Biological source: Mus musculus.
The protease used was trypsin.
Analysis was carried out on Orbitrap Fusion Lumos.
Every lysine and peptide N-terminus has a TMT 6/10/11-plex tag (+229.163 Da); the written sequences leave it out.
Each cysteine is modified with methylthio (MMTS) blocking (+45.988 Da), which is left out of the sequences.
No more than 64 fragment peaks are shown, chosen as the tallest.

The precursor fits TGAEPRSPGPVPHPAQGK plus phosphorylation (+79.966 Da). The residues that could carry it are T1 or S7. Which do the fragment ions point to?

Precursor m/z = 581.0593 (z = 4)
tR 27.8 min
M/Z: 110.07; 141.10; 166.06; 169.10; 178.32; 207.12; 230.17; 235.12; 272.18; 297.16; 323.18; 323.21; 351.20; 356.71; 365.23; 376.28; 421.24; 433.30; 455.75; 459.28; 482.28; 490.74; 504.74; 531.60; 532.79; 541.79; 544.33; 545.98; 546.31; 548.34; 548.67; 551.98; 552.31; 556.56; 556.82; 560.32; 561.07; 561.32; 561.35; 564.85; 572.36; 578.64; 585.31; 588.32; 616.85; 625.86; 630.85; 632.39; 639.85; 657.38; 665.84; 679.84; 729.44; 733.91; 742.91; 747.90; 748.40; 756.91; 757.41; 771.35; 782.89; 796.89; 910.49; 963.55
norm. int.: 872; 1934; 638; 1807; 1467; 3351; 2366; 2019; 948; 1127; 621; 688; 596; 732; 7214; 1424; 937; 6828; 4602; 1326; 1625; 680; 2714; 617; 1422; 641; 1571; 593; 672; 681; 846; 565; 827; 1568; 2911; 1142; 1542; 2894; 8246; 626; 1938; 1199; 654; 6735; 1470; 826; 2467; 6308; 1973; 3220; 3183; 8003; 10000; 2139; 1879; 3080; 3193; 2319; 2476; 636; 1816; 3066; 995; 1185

The modification is on S7: TGAEPRS[Phospho]PGPVPHPAQGK. It is S7, and not T1, that fits b3 at 459.28, y14³⁺ at 578.64 and b4 at 588.32.

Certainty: 0.99
Ion assignments: 376.28 = y1, 433.30 = y2, 561.35 = y3, 632.39 = y4, 729.44 = y5, 365.23 = y5²⁺, 963.55 = y7, 482.28 = y7²⁺, 657.38 = y11²⁺, 578.64 = y14³⁺, 459.28 = b3, 588.32 = b4, 421.24 = b6²⁺, 504.74 = b7²⁺, 679.84 = b11²⁺, 796.89 = b13²⁺, 531.60 = b13³⁺, 544.33 = y3-NH3, 356.71 = y5-NH3²⁺, 910.49 = b7-H3PO4, 455.75 = b7-H3PO4²⁺, 532.79 = b9-H3PO4²⁺, 630.85 = b11-H3PO4²⁺, 747.90 = b13-H3PO4²⁺, 560.32 = a4, 556.56 = prec-H3PO4⁴⁺, 141.10 = int. PA-CO, 169.10 = int. PA, 207.12 = int. PH-CO, 235.12 = int. PH, 297.16 = int. PAQ, 351.20 = int. PGPV, 585.31 = int. PGPVPH, 110.07 = imm. H, 230.17 = whole tag, 556.82 = prec-H3PO4⁴⁺ iso1, 748.40 = b13-H3PO4²⁺ iso1